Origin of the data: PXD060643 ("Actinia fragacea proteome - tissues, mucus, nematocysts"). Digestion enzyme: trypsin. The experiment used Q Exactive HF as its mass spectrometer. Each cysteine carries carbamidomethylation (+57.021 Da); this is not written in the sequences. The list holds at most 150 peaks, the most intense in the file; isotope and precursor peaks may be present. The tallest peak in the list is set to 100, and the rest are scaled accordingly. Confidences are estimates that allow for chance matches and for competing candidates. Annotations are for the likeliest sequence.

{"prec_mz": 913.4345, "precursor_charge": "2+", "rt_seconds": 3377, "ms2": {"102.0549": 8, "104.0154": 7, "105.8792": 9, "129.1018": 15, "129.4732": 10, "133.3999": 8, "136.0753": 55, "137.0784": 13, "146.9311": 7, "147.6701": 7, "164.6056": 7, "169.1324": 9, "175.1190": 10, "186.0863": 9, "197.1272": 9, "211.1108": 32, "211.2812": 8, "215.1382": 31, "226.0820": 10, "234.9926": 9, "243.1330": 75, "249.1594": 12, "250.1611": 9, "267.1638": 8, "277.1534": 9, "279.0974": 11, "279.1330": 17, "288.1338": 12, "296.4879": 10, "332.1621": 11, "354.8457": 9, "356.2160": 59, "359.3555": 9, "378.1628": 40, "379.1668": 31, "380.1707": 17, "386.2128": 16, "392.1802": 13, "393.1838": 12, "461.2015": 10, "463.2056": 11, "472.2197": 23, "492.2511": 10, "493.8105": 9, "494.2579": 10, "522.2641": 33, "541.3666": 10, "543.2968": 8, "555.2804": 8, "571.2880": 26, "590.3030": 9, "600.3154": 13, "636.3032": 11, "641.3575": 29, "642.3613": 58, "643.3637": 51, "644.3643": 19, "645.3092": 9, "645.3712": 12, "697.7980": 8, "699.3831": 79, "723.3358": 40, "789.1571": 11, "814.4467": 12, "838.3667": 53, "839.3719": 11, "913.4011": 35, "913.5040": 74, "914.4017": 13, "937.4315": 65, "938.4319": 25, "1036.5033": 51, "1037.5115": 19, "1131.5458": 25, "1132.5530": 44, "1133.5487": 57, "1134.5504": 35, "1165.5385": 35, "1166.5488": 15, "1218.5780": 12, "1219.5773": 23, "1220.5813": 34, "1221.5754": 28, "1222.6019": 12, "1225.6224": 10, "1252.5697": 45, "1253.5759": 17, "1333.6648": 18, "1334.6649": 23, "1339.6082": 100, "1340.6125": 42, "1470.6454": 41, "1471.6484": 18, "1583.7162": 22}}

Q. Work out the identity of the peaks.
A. y1 +R at 175.1190, y4 +PYS at 522.2641, y5 +N at 636.3032, y6 +S at 723.3358, y7 +D at 838.3667, y8 +V at 937.4315, y9 +V at 1036.5033, y10 +E at 1165.5385, y11 +S at 1252.5697, y12 +S at 1339.6082, y13 +M at 1470.6454, y14 +L at 1583.7162, b2 +IE at 243.1330, b3 +L at 356.2160, a2 at 215.1382, internal LMS at 332.1621, internal ELMS at 461.2015, imm E at 102.0549, imm Y at 136.0753, imm Y 13C at 137.0784, y7 13C at 839.3719, y8 13C at 938.4319, y9 13C at 1037.5115, y10 13C at 1166.5488, y11 13C at 1253.5759, y12 13C at 1340.6125, y13 13C at 1471.6484

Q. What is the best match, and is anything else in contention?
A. IELMSSEVVDSNPYSR
Probability: 99%
Competing matches: none found

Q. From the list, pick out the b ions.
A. b2 and b3.

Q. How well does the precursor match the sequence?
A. From the calculated m/z, 913.4355, an error of -1.1 ppm follows.